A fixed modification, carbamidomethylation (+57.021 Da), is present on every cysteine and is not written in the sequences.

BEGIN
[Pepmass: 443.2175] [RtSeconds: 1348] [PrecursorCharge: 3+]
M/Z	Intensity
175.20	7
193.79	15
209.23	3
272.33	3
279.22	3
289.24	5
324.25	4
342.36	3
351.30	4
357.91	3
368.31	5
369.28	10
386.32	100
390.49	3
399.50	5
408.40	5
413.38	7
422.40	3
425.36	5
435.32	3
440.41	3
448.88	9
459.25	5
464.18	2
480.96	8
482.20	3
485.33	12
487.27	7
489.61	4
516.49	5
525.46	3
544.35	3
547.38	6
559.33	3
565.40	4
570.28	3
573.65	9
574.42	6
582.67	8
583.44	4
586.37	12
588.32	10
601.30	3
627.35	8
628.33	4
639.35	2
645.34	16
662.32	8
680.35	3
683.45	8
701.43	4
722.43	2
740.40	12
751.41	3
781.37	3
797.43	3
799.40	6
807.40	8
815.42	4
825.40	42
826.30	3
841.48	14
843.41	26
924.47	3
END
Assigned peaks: y1+ +R = 175.20 | y2+ +N = 289.24 | y3+ +P = 386.32 | y3++ = 193.79 | y4+ +V = 485.33 | y5+ +T = 586.37 | y6+ +P = 683.45 | y6++ = 342.36 | y7+ +G = 740.40 | y8+ +T = 841.48 | y10++ +AH = 525.46 | y11++ +D = 582.67 | b2+ +YD = 279.22 | b4+ +AH = 487.27 | b5+ +T = 588.32 | b6+ +G = 645.34 | b8+ +PT = 843.41 | y3-H2O+ = 368.31 | y3-NH3+ = 369.28 | b5-H2O+ = 570.28 | b6-H2O+ = 627.35 | b8-H2O+ = 825.40 | b9-H2O+ = 924.47 | b6-H2O+ isotope = 628.33 | b8-H2O+ isotope = 826.30
Sequence: YDAHTGPTVPNR
Probability correct: 99%
Calculated mass: 1326.6317 Da
Explained intensity: 67%
Precursor neutral mass: 1326.631 Da
Stretches of unproven order: A3-H4

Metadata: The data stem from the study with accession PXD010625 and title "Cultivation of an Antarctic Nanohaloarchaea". Sample details: run type: fraction series; organism: Candidatus Nanohaloarchaeum antarcticus with Halorubrum lacusprofundi (enrichment co-culture); material: cells (whole cell protein extract); extract: SDS-PAGE gel slice, in-gel trypsin digest; fraction: gel slice below 52 kDa. Digestion protease: trypsin. Which instrument? Orbitrap Fusion Lumos. Fragments were measured at unit resolution, so match them within 0.5 m/z.